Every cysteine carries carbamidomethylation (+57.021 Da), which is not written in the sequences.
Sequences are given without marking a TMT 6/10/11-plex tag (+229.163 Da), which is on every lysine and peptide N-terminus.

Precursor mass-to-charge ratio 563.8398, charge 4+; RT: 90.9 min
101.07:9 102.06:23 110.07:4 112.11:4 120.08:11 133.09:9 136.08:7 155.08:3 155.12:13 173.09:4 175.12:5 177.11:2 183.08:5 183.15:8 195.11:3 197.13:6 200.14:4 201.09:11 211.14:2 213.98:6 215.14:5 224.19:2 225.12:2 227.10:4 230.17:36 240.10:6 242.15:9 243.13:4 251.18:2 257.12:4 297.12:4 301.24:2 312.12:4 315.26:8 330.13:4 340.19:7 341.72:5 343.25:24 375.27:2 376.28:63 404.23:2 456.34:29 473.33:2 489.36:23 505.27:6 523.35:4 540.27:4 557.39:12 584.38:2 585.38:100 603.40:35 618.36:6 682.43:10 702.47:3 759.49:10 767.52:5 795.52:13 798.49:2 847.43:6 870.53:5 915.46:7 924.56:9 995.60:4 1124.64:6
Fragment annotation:
* 376.28 = y(1) +K
* 489.36 = y(2) +L
* 603.40 = y(3) +N
* 702.47 = y(4) +V
* 759.49 = y(5) +G
* 343.25 = b(1) +L
* 456.34 = b(2) +L
* 585.38 = b(3) +E
* 682.43 = b(4) +P
* 795.52 = b(5) +L
* 924.56 = b(6) +E
* 995.60 = b(7) +A
* 1124.64 = b(8) +E
* 870.53 = y(6)-NH3
* 315.26 = a(1)
* 557.39 = a(3)
* 767.52 = a(5)
* 173.09 = int(EA-CO)
* 183.08 = int(EA-H2O)
* 183.15 = int(PL-CO)
* 201.09 = int(EA)
* 211.14 = int(PL)
* 215.14 = int(LE-CO)
* 225.12 = int(LE-H2O)
* 227.10 = int(EP)
* 242.15 = int(IQ)
* 243.13 = int(LE)
* 257.12 = int(QQ)
* 312.12 = int(EAE-H2O)
* 330.13 = int(EAE)
* 340.19 = int(LEP)
* 540.27 = int(PLEAE)
* 101.07 = Imm-Q
* 102.06 = Imm-E
* 230.17 = cleaved tag
Ranking:
#1 LLEPLEAEIQQGVNLK | 0.99
Modifications: only the fixed ones | Monoisotopic mass: 2251.3193 Da | Error: +4.8 ppm | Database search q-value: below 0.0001 | Taxon: Mus musculus

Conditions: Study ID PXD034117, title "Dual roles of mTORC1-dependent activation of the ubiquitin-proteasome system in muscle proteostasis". Source species: Mus musculus. Cleaved with trypsin. What were the spectra measured on? Q Exactive HF.